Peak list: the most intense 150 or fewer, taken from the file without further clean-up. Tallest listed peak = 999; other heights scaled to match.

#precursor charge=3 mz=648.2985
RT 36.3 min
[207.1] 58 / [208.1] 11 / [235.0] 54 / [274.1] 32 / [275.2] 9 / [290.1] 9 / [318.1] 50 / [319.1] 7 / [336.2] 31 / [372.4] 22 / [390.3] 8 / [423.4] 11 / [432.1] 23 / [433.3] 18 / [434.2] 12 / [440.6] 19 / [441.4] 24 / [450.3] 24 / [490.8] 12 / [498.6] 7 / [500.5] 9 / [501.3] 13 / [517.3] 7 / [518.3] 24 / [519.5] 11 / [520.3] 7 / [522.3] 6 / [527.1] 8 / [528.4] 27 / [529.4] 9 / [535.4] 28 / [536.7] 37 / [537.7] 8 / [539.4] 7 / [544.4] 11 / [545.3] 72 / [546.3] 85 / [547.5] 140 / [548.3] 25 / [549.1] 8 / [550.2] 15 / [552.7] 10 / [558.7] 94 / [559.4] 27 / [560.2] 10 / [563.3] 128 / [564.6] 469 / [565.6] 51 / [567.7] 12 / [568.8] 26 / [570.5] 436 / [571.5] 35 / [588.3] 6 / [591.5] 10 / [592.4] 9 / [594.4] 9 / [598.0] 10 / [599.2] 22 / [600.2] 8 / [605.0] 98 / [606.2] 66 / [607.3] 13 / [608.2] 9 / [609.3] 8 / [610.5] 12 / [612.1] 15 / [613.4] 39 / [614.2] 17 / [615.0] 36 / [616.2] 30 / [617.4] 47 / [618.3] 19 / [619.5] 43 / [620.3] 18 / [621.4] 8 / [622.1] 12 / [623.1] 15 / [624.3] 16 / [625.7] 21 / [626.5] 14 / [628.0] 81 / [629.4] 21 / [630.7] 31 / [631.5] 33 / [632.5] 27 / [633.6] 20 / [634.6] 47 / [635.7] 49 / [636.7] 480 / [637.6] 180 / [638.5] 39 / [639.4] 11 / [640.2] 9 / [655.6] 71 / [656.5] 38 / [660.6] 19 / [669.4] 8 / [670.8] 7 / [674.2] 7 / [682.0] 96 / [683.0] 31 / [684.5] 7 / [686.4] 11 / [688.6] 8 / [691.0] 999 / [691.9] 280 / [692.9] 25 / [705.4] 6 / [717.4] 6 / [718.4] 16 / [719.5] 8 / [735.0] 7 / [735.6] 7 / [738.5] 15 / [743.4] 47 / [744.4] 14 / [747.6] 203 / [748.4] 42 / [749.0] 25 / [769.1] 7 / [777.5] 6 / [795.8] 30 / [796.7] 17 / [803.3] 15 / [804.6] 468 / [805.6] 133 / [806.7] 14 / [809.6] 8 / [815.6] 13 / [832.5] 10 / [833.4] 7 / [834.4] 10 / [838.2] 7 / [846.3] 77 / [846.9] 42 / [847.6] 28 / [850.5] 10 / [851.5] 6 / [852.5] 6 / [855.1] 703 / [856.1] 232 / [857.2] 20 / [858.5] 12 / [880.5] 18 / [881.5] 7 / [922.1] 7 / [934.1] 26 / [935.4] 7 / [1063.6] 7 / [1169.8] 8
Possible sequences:
#1 SFTNLATDNVHHSENTR | 0.90
Precursor error: -9.9 ppm | Backbone bonds with an ion: 8 of 16 | Precursor neutral mass: 1941.874 Da | Peptide ends: one end was not made by the enzyme
Identified fragments: 691.0 y(12) 2+, 855.1 y(15) 2+, 804.6 y(14) 2+, 570.5 y(15) 3+, 747.6 y(13) 2+, 547.5 y(9) 2+, 563.3 b(5), 605.0 y(10) 2+, 682.0 y(12)-H2O 2+, 546.3 b(5)-NH3, 545.3 b(5)-H2O, 606.2 y(5), 207.1 a(2), 235.0 b(2), 318.1 b(3)-H2O, 743.4 y(6), 336.2 b(3), 450.3 b(4), 432.1 b(4)-H2O, 744.4 y(6) M+1, 607.3 y(5) M+1

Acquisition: Organisms in this study: Streptococcus agalactiae FSL S3-026 and Streptococcus dysgalactiae subsp. equisimilis SK1249. Peptidoglycan digests were filtered (5 kDa) and C18-desalted; gel bands and FASP-digested fractions were trypsin-digested. Nano-LC C18 reversed phase, data-dependent HCD on Q Exactive Plus or Orbitrap Fusion. Digestion protease: trypsin. Low-resolution MS/MS; allow 0.5 m/z on fragment masses.